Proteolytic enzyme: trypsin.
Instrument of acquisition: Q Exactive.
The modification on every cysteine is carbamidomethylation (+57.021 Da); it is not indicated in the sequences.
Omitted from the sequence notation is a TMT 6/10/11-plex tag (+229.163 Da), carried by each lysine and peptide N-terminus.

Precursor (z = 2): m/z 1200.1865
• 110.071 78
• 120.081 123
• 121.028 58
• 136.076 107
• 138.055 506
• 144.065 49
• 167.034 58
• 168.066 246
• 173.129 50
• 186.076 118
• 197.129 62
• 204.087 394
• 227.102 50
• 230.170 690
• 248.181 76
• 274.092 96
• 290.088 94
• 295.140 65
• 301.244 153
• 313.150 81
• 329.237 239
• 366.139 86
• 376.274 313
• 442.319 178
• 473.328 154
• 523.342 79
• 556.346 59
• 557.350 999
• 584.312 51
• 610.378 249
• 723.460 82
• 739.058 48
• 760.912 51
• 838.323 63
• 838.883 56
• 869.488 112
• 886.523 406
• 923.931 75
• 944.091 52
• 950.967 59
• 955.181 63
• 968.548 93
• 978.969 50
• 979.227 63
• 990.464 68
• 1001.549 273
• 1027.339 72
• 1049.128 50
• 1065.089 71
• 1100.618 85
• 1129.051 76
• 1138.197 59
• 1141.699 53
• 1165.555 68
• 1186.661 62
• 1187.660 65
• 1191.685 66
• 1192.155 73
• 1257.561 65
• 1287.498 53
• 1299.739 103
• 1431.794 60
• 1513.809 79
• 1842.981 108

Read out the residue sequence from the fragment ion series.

The precursor at m/z 1200.1865, charge 2+, has a neutral mass of 2398.358 Da.

y ladder from the C-terminus, baseline water + proton = 19.018:
y1 376.274: +357.256 = K(+229.16)
y2 523.342: +147.068 = F
y3 610.378: +87.036 = S
y4 723.460: +113.082 = L/I
y5 886.523: +163.063 = Y
y6 1001.549: +115.026 = perhaps D
y7 1100.618: +99.069 = V
y 1431.794: +331.176 = residues not identified by this step
Last y -> MH+ (whole peptide): 967.57 = residues not identified by this step

Reading the b ions from the N-terminus, with a proton (1.007) as the start:
b1 329.237: +328.230 = V with the terminal +229.16
b2 442.319: +113.082 = L/I
b3 557.350: +115.031 = D
b 869.488: +312.138 = residues not identified by this step
b 968.548: +99.060 = V
b 1186.661: +218.113 = a gap (could be A + F, in either order)
b 1299.739: +113.078 = L/I

The steps fix VLD<312.138>V<218.113>LV<115.026>YLSFK, where a mass stands for residues that they leave open. Each L may be isoleucine.

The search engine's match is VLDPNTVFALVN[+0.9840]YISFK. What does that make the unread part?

PNT accounts for the 312.138 gap (calc. 312.143).
FA accounts for the 218.113 gap (calc. 218.106).
N[+0.9840] accounts for the 115.026 gap (calc. 115.027).
Its calculated mass is 2398.355 Da, and the precursor gives 2398.358.

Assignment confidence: very strong
Peaks accounted for: immonium F 120.08 | immonium Y 136.08 | intact tag 230.17 | internal-PNT-H2O 295.14 | a1 301.24 | internal-PNT 313.15 | b1 329.24 | y1 376.27 | b2 442.32 | y2 523.34 | b3 557.35 | y3 610.38 | y4 723.46 | b6 869.49 | y5 886.52 | b7 968.55 | y6 1001.55 | y7 1100.62 | b9 1186.66 | b9 isotope 1187.66 | parent-NH3(2+) 1191.69 | b10 1299.74 | y10 1431.79